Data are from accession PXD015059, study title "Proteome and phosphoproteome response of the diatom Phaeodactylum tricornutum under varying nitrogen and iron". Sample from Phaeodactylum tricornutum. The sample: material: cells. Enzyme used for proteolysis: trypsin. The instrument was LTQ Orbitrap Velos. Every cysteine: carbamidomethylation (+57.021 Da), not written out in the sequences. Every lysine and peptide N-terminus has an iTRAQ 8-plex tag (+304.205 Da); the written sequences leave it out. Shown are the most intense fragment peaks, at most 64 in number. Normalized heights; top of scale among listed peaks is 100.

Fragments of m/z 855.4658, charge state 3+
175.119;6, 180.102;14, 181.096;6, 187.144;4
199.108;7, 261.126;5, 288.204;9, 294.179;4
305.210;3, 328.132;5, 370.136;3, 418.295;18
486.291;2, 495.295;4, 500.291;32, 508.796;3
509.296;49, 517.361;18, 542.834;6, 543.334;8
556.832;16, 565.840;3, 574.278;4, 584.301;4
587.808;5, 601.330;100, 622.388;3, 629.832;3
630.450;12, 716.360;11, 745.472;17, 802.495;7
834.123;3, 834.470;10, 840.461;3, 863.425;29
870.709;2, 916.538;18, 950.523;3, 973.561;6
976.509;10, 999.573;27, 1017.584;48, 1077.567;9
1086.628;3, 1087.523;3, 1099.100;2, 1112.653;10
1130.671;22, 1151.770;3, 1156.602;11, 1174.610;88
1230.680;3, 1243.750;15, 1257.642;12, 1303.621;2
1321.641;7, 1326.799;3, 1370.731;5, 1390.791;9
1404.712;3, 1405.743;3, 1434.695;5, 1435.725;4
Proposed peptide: LVLDGNTILM[Oxidation]PTIFDPSELR (99%)
Modifications: oxidation on M10 | Calculated mass: 2563.3874 Da | Share of listed intensity explained: 72% | Source protein: Acetyl-coa carboxylase (ACC1, B7G7S4) | Protein positions: 713-732 | Species: Phaeodactylum tricornutum | Observed mass: 2563.376 Da | Order not fixed by the main ion series: P16-E18
Peak labels: 175.12: y1; 288.20: y2; 601.33: y5; 716.36: y6; 863.43: y7; 976.51: y8; 1077.57: y9; 1174.61: y10; 587.81: y10++; 1321.64: y11; 418.30: b1; 517.36: b2; 630.45: b3; 745.47: b4; 802.50: b5; 916.54: b6; 1017.58: b7; 1130.67: b8; 1243.75: b9; 1390.79: b10; 584.30: y5-NH3; 1156.60: y10-H2O; 1257.64: y11-CH4SO; 1303.62: y11-H2O; 1370.73: y12-CH4SO; 999.57: b7-H2O; 1112.65: b8-H2O; 1326.80: b10-CH4SO; 181.10: PT-H2O internal; 199.11: PT internal; 261.13: LM[Oxidation] internal; 305.21: tag ion